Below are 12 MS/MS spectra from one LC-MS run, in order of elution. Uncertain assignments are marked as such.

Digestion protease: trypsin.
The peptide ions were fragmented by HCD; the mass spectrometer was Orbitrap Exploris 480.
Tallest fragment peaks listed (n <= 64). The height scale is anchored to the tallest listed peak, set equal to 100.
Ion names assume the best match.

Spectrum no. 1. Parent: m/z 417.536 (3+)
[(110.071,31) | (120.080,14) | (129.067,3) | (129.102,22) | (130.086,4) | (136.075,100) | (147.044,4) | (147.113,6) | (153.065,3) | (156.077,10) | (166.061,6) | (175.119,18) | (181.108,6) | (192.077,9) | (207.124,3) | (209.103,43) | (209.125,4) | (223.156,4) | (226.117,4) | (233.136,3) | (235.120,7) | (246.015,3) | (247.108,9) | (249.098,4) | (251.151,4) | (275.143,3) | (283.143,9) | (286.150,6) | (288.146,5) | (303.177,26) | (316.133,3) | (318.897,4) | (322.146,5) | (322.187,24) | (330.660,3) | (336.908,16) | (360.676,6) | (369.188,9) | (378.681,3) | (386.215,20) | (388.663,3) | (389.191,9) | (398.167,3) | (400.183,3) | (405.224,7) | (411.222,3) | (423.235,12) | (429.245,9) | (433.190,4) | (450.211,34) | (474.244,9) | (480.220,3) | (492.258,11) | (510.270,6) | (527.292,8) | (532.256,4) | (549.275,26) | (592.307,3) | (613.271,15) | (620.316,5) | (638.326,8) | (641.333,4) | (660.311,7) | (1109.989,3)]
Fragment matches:
* 110.071 = H immonium
* 136.075 = Y immonium
* 175.119 = y1
* 181.108 = a2
* 209.103 = b2
* 223.156 = internal-HL-CO
* 251.151 = internal-HL
* 286.150 = y2-NH3
* 303.177 = y2
* 322.187 = b3
* 386.215 = y3-CH4SO
* 405.224 = b4-H2O
* 423.235 = b4
* 433.190 = y3-NH3
* 450.211 = y3
* 492.258 = b5-H2O
* 510.270 = b5
* 549.275 = y4-CH4SO
* 613.271 = y4
* 620.316 = b6-H2O
* 638.326 = b6
Call: AHLTSQYM(+15.99)QR
Probability correct: 99%
Modified residues: oxidation on M8; Molecular formula: C52H83N17O17S; Order taken from the database: A1-H2

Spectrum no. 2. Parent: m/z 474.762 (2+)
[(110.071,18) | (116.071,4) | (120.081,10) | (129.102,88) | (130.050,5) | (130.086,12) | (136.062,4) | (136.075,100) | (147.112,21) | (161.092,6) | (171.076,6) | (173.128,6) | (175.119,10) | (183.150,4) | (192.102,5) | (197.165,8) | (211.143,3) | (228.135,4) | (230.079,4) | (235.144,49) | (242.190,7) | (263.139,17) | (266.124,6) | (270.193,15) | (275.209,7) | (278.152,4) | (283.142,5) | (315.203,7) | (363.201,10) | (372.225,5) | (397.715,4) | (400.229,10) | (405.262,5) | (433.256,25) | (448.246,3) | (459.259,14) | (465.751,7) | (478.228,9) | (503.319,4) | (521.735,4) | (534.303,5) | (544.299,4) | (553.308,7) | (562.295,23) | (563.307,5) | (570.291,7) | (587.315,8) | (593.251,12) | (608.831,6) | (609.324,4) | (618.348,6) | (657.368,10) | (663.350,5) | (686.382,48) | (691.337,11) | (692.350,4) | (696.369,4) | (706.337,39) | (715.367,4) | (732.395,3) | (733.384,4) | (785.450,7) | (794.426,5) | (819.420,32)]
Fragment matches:
* 129.102 = y1-H2O
* 130.086 = y1-NH3
* 136.075 = Y immonium
* 147.112 = y1
* 235.144 = a2
* 263.139 = b2
* 315.203 = y3
* 372.225 = y4
* 459.259 = y5
* 465.751 = parent-H2O++
* 570.291 = y6-NH3
* 587.315 = y6
* 686.382 = y7
* 785.450 = y8
Call: YVVQSGPAK
Probability correct: 98%
Modified residues: none; Molecular formula: C43H69N11O13; Order taken from the database: P7-A8
Apparently also in the isolation window: RLYEENDDLKK (3+, m/z 474.91): b2 270.193, y2 275.209, b3 433.256, y4 503.319, b4 562.295, y5 618.348, b5 691.337

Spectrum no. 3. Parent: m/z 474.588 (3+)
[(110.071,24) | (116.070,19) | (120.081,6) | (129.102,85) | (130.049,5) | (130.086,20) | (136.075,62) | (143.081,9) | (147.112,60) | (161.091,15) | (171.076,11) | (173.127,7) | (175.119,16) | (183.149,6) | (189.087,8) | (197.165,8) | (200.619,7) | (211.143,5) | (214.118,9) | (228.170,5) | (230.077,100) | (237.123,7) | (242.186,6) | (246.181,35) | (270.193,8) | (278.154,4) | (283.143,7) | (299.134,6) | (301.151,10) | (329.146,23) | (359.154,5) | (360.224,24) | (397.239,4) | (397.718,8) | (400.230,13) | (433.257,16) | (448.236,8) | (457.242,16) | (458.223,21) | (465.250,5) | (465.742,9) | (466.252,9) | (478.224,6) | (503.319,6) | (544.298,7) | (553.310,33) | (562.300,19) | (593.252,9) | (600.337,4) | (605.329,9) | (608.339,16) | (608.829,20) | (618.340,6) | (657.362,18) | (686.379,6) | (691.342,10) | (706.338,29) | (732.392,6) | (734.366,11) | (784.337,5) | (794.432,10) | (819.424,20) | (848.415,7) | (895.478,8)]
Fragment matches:
* 110.071 = H immonium
* 161.091 = a2
* 171.076 = b2-H2O
* 175.119 = y1
* 189.087 = b2
* 200.619 = y3++
* 299.134 = b3-H2O
* 397.718 = y7++
* 400.230 = y3
* 448.236 = y8++
* 544.298 = y10-H2O++
* 553.310 = y10++
* 600.337 = y5
* 608.339 = y11-H2O++
* 608.829 = y11-NH3++
* 657.362 = y6
* 794.432 = y7
* 895.478 = y8
Call: STQPLTHGTVPQR
Probability correct: 99%
Modified residues: none; Molecular formula: C60H100N20O20; Order taken from the database: S1-T2, P4-L5, T9-V10, P11-Q12
Apparently also in the isolation window: RLYEENDDLKK (3+, m/z 474.91): y1 147.112, b2 270.193, b3 433.257, y4 503.319, b4 562.300, b5 691.342, y6 732.392

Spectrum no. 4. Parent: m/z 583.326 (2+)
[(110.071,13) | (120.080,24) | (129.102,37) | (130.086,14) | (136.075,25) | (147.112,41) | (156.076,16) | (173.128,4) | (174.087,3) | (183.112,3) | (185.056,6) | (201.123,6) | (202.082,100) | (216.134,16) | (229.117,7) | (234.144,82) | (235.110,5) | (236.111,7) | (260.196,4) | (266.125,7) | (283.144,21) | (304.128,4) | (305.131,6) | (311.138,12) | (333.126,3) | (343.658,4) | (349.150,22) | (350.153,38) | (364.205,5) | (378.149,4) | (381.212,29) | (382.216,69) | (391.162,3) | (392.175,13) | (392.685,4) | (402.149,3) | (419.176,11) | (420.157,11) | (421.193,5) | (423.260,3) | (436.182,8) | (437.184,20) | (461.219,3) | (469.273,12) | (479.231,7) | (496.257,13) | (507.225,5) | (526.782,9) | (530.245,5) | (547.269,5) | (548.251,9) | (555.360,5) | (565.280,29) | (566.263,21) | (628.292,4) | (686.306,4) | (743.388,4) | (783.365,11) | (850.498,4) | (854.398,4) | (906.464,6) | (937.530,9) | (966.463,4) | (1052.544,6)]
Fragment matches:
* 129.102 = y1-H2O
* 130.086 = y1-NH3
* 136.075 = Y immonium
* 147.112 = y1
* 201.123 = a2
* 229.117 = b2
* 260.196 = y2
* 423.260 = y3
* 469.273 = y8++
* 526.782 = y9++
* 743.388 = b7
* 850.498 = y7
* 906.464 = b8
* 937.530 = y8
* 1052.544 = y9
Call: LDSGKELYIK
Probability correct: 99%
Modified residues: none; Molecular formula: C53H88N12O17; Order taken from the database: G4-L7

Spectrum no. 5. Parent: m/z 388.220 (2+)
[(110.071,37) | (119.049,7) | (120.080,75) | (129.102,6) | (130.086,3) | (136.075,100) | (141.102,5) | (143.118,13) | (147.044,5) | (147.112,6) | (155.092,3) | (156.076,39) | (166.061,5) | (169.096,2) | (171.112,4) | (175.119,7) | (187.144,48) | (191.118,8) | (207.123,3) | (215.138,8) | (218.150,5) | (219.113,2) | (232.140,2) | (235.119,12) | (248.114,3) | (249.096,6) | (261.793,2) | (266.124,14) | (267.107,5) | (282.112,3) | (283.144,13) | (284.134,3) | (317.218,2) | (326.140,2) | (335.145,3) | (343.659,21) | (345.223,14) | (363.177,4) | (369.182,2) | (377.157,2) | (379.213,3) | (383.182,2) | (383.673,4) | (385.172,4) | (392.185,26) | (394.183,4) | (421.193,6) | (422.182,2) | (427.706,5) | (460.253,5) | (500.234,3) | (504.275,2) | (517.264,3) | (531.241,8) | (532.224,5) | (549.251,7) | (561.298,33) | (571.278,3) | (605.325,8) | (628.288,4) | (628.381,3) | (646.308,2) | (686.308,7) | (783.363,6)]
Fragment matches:
* 175.119 = y1
* 187.144 = a2
* 215.138 = b2
* 232.140 = y2
* 345.223 = y3
* 379.213 = parent-H2O++
* 460.253 = y4
* 561.298 = y5
Call: TLTDLGR
Probability correct: 75%

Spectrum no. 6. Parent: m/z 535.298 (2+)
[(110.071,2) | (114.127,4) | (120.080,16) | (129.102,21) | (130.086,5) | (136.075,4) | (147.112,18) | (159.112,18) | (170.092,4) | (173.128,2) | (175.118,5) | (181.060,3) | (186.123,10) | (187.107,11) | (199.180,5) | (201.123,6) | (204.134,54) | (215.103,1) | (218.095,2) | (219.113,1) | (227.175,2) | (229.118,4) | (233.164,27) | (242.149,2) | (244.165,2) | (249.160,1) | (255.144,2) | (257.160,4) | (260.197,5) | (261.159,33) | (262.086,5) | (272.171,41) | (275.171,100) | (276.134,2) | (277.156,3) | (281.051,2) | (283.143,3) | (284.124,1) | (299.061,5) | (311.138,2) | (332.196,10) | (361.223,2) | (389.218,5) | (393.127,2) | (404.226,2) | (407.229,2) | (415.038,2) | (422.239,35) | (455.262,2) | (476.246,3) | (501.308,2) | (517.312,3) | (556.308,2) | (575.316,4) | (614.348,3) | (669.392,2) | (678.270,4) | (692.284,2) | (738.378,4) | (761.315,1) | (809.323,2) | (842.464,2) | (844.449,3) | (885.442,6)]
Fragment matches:
* 129.102 = y1-H2O
* 130.086 = y1-NH3
* 147.112 = y1
* 187.107 = a2
* 215.103 = b2
* 244.165 = y2
* 284.124 = b3-H2O
* 455.262 = y4
* 556.308 = y5
* 669.392 = y6
Call: DVSVITPNPK
Probability correct: 80%

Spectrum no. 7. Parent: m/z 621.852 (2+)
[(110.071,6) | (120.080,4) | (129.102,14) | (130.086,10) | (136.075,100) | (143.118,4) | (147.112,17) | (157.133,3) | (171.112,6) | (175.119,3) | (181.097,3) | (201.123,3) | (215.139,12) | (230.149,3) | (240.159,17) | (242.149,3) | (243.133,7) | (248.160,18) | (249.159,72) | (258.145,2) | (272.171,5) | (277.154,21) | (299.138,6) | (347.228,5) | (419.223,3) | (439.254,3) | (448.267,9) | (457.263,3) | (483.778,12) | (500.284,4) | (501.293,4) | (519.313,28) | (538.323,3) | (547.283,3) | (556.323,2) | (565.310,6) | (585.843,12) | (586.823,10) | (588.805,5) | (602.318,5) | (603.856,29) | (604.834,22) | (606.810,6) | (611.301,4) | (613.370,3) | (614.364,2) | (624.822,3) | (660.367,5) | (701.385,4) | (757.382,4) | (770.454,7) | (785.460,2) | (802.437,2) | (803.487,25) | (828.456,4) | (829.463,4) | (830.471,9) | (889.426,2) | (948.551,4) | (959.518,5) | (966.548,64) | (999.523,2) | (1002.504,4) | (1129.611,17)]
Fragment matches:
* 129.102 = y1-H2O
* 130.086 = y1-NH3
* 143.118 = a2
* 147.112 = y1
* 171.112 = b2
* 419.223 = y4
* 547.283 = y5
* 660.367 = y6
* 830.471 = y8
* 959.518 = y9
Call: VAIEGILQSQGK
Probability correct: 80%
Apparently also in the isolation window: RTEIITNYLSDHSAIK (3+, m/z 621.00): b4 500.284, b5 613.370, y7 757.382, b7 828.456

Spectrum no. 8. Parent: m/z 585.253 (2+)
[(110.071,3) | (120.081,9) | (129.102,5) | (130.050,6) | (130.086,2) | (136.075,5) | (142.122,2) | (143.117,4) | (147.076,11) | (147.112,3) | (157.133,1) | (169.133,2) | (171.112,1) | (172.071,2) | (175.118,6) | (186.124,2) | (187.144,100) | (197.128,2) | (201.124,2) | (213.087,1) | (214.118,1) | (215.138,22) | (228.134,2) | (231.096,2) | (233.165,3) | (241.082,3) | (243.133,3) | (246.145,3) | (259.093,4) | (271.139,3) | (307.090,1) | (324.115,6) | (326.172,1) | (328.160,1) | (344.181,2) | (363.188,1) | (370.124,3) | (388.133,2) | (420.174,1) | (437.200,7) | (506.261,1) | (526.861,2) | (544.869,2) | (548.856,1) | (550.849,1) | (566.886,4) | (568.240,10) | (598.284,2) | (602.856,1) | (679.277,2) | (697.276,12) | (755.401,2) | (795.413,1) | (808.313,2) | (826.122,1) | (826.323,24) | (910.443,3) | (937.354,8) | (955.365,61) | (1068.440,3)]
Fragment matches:
* 175.118 = y1
* 187.144 = a2
* 197.128 = b2-H2O
* 215.138 = b2
* 231.096 = internal-EE-CO
* 241.082 = internal-EE-H2O
* 243.133 = internal-LE
* 259.093 = internal-EE
* 307.090 = y2-NH3
* 324.115 = y2
* 326.172 = b3-H2O
* 344.181 = b3
* 370.124 = internal-EEE-H2O
* 388.133 = internal-EEE
* 420.174 = y3-NH3
* 437.200 = y3
* 568.240 = y4
* 679.277 = y5-H2O
* 697.276 = y5
* 808.313 = y6-H2O
* 826.323 = y6
* 937.354 = y7-H2O
* 955.365 = y7
* 1068.440 = y8
Call: TLEEEMLC(+45.99)R
Probability correct: 99%
Modified residues: methylthio (MMTS) blocking on C8; Molecular formula: C46H80N12O17S3; Order taken from the database: none

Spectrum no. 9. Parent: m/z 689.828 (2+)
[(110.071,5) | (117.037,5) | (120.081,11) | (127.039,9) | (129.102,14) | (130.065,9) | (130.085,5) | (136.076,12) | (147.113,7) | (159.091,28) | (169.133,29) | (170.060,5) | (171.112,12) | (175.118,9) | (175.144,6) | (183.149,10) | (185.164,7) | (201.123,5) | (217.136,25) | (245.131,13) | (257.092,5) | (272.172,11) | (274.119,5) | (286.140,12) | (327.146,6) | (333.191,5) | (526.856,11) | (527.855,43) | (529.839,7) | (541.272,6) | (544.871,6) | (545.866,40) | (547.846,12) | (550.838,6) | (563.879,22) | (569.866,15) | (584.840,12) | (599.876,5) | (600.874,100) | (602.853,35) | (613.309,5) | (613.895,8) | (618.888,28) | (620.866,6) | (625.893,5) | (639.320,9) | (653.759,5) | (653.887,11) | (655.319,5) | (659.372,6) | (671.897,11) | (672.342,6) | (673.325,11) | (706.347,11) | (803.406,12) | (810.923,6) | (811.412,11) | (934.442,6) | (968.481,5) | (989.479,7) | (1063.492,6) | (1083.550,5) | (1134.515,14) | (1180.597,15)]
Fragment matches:
* 129.102 = y1-H2O
* 130.085 = y1-NH3
* 147.113 = y1
* 159.091 = W immonium
* 217.136 = a2
* 245.131 = b2
* 333.191 = y2
* 803.406 = y6
* 934.442 = y7
* 1063.492 = y8
* 1134.515 = y9
Call: LMAEMLQNDWK
Probability correct: 90%
Modified residues: none; Molecular formula: C60H95N15O18S2; Order taken from the database: L1-M2, L6-D9

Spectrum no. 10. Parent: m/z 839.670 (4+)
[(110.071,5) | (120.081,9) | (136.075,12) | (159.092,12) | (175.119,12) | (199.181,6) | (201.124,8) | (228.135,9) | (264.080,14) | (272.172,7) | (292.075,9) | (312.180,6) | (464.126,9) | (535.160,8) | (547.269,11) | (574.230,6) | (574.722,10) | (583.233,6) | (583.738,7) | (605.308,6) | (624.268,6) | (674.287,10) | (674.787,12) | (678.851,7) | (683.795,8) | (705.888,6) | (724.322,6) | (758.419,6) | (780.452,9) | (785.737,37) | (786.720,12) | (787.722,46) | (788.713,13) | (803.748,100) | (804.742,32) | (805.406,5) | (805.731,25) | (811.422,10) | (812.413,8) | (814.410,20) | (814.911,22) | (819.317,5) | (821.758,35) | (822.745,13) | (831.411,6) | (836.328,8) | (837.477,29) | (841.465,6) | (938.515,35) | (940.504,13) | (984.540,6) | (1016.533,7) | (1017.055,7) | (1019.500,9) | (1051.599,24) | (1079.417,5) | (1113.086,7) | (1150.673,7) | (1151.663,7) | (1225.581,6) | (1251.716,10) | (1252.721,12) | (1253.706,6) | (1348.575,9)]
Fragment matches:
* 136.075 = Y immonium
* 175.119 = y1
* 547.269 = y5
* 805.406 = y16-H2O++
* 814.410 = y16++
* 814.911 = y16++ 13C
* 1019.500 = y10
Call: EYPNVNIQIQAAGSATAPPALTEGTSNLGPMSR
Probability correct: 60%

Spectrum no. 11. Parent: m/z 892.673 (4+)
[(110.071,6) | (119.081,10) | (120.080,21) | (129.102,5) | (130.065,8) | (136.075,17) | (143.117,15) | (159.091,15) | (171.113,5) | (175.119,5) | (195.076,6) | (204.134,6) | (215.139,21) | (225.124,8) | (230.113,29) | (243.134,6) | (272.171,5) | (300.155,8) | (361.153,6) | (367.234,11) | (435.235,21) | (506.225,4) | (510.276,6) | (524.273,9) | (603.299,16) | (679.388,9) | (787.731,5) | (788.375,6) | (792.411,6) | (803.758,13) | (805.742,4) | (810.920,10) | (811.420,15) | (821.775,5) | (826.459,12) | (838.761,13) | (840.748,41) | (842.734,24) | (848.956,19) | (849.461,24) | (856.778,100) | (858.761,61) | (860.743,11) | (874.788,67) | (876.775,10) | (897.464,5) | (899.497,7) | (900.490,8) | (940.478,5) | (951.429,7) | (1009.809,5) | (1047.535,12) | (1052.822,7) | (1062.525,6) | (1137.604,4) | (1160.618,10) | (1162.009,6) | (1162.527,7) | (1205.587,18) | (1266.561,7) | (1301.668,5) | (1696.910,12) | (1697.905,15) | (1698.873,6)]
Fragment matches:
* 110.071 = H immonium
* 136.075 = Y immonium
* 175.119 = y1
* 215.139 = a2
* 225.124 = b2-H2O
* 243.134 = b2
* 300.155 = b3
* 435.235 = y3
* 524.273 = b5-H2O
* 788.375 = y6
* 951.429 = y7
Call: ELGIESGLMTTIHAYTNDQNLTDVYHTDPYR
Probability correct: 90%
Modified residues: none; Molecular formula: C155H235N41O54S; Order taken from the database: E1-L2, I4-V24, H26-D28, P29-Y30
Apparently also in the isolation window: TQMNYDLIPSVIYTHPEIAWVGK (3+, m/z 892.46): y2 204.134, b2 230.113, b3 361.153, y8 899.497, y10 1137.604, y15 1696.910

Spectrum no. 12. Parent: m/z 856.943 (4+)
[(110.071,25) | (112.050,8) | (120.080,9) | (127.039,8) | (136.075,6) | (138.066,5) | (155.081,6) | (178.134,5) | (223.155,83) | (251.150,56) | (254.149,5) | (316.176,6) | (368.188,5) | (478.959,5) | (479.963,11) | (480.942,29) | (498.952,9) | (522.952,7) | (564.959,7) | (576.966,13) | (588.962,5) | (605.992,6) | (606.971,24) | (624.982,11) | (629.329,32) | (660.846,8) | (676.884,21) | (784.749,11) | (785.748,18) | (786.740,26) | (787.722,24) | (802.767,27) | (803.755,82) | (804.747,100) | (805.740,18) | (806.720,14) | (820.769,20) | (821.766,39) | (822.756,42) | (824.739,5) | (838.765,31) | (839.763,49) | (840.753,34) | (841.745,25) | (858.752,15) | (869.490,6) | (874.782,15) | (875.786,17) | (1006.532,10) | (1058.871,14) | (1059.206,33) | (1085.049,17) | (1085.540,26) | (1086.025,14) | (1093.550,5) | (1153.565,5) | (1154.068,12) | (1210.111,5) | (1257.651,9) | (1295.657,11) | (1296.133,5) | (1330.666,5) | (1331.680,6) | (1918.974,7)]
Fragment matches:
* 110.071 = H immonium
* 120.080 = F immonium
* 223.155 = a2
* 251.150 = b2
* 254.149 = internal-PGV
* 316.176 = y4++
* 629.329 = y10++
* 1006.532 = b10
* 1058.871 = y29+++
* 1059.206 = y29+++ 13C
* 1085.049 = y19++
* 1153.565 = y20++
* 1154.068 = y20++ 13C
* 1210.111 = y21++
* 1257.651 = y10
* 1295.657 = b25-H2O++
* 1330.666 = y24++
* 1331.680 = b26-NH3++
Call: HIPGVNFAGLIHPGLIGC(+45.99)LPDPVMLADWNRR
Probability correct: 60%